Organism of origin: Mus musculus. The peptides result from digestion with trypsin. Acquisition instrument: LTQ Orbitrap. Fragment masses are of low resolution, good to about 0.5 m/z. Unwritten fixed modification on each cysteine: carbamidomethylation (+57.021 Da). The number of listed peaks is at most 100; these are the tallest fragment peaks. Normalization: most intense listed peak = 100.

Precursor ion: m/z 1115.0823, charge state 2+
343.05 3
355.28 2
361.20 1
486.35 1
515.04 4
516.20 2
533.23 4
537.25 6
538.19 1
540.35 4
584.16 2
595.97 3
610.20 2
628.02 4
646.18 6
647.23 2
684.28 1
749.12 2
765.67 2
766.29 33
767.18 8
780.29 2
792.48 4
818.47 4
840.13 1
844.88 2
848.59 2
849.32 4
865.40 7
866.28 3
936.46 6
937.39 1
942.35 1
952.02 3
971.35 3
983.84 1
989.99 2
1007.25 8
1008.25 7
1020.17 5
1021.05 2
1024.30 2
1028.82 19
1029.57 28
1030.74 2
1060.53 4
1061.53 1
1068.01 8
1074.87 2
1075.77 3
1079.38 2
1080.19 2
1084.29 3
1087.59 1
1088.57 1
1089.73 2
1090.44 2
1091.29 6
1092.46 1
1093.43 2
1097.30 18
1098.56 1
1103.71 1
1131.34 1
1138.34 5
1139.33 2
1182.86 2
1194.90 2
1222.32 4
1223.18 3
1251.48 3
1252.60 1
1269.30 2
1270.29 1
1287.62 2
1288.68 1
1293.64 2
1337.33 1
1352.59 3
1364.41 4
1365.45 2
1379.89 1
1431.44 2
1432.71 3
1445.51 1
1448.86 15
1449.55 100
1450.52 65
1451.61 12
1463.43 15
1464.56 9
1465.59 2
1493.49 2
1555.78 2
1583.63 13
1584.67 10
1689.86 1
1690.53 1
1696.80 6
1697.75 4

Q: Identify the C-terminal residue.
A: Arginine, i.e. R.

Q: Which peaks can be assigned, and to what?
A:
540.35 → y4
766.29 → y6 +PE
865.40 → y7 +V
936.46 → y8 +A
1007.25 → y9 +A
1138.34 → y10 +M
1251.48 → y11 +L
1352.59 → y12 +T
1449.55 → y13 +P
1583.63 → y14 +K[Label:13C(6)]
792.48 → y14 2+
1696.80 → y15 +L
1028.82 → y18 2+ +CTV
533.23 → b5
646.18 → b6 +L
1091.29 → b10
1222.32 → b11 +M
1364.41 → b13 +AA
1463.43 → b14 +V
1431.44 → y13-H2O
1432.71 → y13-NH3
515.04 → b5-H2O
628.02 → b6-H2O
849.32 → a8
516.20 → b5-H2O isotope
647.23 → b6 isotope
767.18 → y6 isotope
866.28 → y7 isotope
937.39 → y8 isotope
1092.46 → b10 isotope
1139.33 → y10 isotope
1223.18 → b11 isotope
1252.60 → y11 isotope
1365.45 → b13 isotope
1450.52 → y13 isotope
1464.56 → b14 isotope
1584.67 → y14 isotope
1697.75 → y15 isotope

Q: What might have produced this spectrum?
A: GDCTVLK[Label:13C(6)]PTLMAAVPEIMDR[Label:13C(6)], probability 0.99

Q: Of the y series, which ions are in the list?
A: y4, y6, y7, y8, y9, y10, y11, y12, y13, y14, y15 and y18.

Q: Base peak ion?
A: Peak at m/z 1449.55, assigned y13: the last 13 residues (PTLMAAVPEIMDR), charge 1+.

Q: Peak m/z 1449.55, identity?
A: m/z 1449.55 represents y13, namely the last 13 residues (PTLMAAVPEIMDR), charge 1+.